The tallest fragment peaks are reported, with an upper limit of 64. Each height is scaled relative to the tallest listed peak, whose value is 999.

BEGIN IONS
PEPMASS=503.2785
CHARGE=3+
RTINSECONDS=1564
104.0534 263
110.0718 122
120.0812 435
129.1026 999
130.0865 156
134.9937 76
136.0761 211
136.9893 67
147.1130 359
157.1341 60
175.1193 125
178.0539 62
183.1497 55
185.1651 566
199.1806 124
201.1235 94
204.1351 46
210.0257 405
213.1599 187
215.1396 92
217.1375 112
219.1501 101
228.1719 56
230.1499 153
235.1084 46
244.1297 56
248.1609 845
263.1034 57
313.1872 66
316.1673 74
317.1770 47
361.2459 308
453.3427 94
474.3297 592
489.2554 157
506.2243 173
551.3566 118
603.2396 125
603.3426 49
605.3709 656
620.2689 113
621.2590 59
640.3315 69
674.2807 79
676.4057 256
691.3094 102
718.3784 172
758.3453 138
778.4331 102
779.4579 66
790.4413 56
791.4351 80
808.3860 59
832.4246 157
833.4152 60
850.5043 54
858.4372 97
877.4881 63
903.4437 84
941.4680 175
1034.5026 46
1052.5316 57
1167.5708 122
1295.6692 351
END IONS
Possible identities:
1. LVKDFDNAMLITK | 99%
PTMs: none
Molecular formula: C68H114N16O20S
Theoretical neutral mass: 1506.8116 Da
Mass error: +1.4 ppm
Cleavages seen: 11 of 12
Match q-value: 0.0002
Protein: General stress protein 26 (ACA1_116880, L8H4X0)
Residues: 18-30
Protein's organism: Acanthamoeba castellanii
Neutral mass: 1506.814 Da
Order not shown by the fragments: L1-V2
Fragment annotation: imm. M 104.0534, imm. F 120.0812, y1-H2O 129.1026, y1-NH3 130.0865, y1 147.1130, a2 185.1651, b2 213.1599, int IT 215.1396, int VK 228.1719, y2-H2O 230.1499, int DF-CO 235.1084, int KD 244.1297, y2 248.1609, int DF 263.1034, int AML 316.1673, y3 361.2459, y4 474.3297, int KDFD 506.2243, b5 603.3426, y5 605.3709, y6 676.4057, b6 718.3784, y7 790.4413, b7 832.4246, b9 1034.5026, y9 1052.5316, y10 1167.5708, y11 1295.6692

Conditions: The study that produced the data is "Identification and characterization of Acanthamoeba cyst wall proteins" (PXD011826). The sample under study is from Acanthamoeba castellanii str. Neff. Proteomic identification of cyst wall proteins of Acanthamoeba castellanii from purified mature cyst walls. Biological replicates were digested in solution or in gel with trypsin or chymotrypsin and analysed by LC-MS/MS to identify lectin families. Sample conditions: strain: Neff; material: purified mature cyst walls. Digest: trypsin.